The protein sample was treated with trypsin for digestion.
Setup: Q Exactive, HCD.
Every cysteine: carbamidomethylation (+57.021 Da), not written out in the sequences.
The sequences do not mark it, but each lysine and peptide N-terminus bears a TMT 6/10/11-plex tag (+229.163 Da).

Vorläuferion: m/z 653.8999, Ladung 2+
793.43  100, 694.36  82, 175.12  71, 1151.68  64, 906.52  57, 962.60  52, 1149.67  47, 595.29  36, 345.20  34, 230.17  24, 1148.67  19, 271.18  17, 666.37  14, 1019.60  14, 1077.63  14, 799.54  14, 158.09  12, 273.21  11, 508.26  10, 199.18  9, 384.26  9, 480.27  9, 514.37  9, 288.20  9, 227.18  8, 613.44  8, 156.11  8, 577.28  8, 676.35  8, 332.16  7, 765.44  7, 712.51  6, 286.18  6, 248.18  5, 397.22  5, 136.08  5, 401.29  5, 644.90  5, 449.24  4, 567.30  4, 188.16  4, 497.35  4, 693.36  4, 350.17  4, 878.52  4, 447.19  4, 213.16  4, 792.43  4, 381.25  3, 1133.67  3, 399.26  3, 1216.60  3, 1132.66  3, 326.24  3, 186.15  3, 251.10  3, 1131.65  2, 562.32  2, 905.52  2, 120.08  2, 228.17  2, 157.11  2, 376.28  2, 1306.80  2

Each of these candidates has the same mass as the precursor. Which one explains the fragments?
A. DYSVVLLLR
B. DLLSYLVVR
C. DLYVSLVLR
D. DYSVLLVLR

Answer: A
Matches (b and y ions) = 15 for A, 4 for B, 6 for C and 12 for D.

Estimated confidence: confident
Ion assignments:
136.08 → immonium Y
157.11 → y1-H2O
158.09 → y1-NH3
175.12 → y1
199.18 → LL-CO internal
213.16 → VL internal
227.18 → LL internal
230.17 → intact tag
251.10 → YS internal
271.18 → y2-NH3
286.18 → SVV internal
288.20 → y2
326.24 → VLL internal
332.16 → YSV-H2O internal
345.20 → b1
350.17 → YSV internal
384.26 → y3-NH3
399.26 → SVVL internal
401.29 → y3
449.24 → YSVV internal
480.27 → a2
497.35 → y4-NH3
508.26 → b2
514.37 → y4
567.30 → a3
577.28 → b3-H2O
595.29 → b3
613.44 → y5
644.90 → precursor-H2O^2
666.37 → a4
676.35 → b4-H2O
694.36 → b4
712.51 → y6
765.44 → a5
793.43 → b5
799.54 → y7
878.52 → a6
906.52 → b6
962.60 → y8
1019.60 → b7
1306.80 → precursor